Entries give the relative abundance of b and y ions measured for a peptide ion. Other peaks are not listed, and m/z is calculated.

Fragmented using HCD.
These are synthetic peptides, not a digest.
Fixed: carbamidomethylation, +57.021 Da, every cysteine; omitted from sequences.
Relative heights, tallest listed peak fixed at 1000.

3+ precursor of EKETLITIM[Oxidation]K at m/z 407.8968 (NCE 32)
(147.113 202) <y1>,
(254.644 63) <y4²⁺>,
(258.145 252) <b2>,
(294.148 1000) <y2>,
(311.186 32) <y5²⁺>,
(387.187 149) <b3>,
(407.232 418) <y3>,
(408.229 193) <b7²⁺>,
(488.235 142) <b4>,
(508.280 871) <y4>,
(538.289 81) <b9²⁺>,
(601.319 248) <b5>,
(621.364 175) <y5>

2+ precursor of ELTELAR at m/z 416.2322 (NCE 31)
(175.119 299) <y1>,
(243.134 85) <b2>,
(246.156 370) <y2>,
(295.169 41) <y5²⁺>,
(344.182 57) <b3>,
(359.240 768) <y3>,
(488.283 561) <y4>,
(589.330 1000) <y5>,
(702.414 53) <y6>

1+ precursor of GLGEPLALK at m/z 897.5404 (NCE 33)
(147.113 70) <y1>,
(171.113 48) <b2>,
(228.134 91) <b3>,
(260.197 97) <y2>,
(331.234 281) <y3>,
(357.177 107) <b4>,
(444.318 44) <y4>,
(454.230 71) <b5>,
(541.371 1000) <y5>,
(567.314 93) <b6>,
(638.351 325) <b7>,
(670.413 27) <y6>,
(727.435 112) <y7>,
(751.435 141) <b8>,
(840.519 20) <y8>

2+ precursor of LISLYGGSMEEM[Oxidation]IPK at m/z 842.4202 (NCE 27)
(147.113 52) <y1>,
(227.175 253) <b2>,
(244.166 324) <y2>,
(314.207 354) <b3>,
(427.292 97) <b4>,
(504.285 59) <y4>,
(629.278 218) <y11²⁺>,
(633.328 72) <y5>,
(685.820 93) <y12²⁺>,
(729.336 55) <y13²⁺>,
(762.370 90) <y6>,
(893.411 91) <y7>,
(980.443 110) <y8>,
(1037.464 214) <y9>,
(1094.486 1000) <y10>,
(1257.549 745) <y11>,
(1370.633 84) <y12>,
(1457.665 358) <y13>